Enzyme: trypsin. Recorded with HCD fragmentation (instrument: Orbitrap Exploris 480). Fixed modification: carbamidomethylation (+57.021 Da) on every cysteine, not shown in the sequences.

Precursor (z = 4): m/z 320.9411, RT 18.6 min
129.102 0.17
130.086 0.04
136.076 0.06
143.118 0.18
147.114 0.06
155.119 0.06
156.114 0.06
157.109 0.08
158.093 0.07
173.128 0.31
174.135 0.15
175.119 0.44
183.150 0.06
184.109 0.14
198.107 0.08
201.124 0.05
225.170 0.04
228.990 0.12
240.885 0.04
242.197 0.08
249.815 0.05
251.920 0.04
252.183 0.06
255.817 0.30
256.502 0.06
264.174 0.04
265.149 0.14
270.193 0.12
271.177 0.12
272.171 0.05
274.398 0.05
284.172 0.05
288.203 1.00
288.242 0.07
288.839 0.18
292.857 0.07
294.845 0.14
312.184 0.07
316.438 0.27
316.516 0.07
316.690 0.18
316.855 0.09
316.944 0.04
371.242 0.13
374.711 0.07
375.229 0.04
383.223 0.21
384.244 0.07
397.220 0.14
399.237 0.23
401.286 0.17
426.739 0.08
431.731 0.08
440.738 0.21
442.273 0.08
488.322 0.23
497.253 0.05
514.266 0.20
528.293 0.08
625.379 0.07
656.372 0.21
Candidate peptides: {"RIEDK[Methyl]HSILR": 0.80, "RIED[Methyl]KHSILR": 0.10}
The fragments leave the site open.
Precursor neutral mass: 1279.735 Da
Peak labels under the best match:
157.109 y1-H2O
158.093 y1-NH3
173.128 int. SI-CO
175.119 y1
201.124 int. SI
242.197 a2
252.183 b2-H2O
256.502 y6³⁺
265.149 b6³⁺
270.193 b2
271.177 y2-NH3
288.203 y2
294.845 y7³⁺
316.438 parent-H2O⁴⁺
316.690 parent-NH3⁴⁺
316.944 parent-NH3⁴⁺ iso1
371.242 a3
384.244 y6²⁺
397.220 b6²⁺
399.237 b3
401.286 y3
431.731 b7-H2O²⁺
440.738 b7²⁺
488.322 y4
514.266 b4
625.379 y5
656.372 b5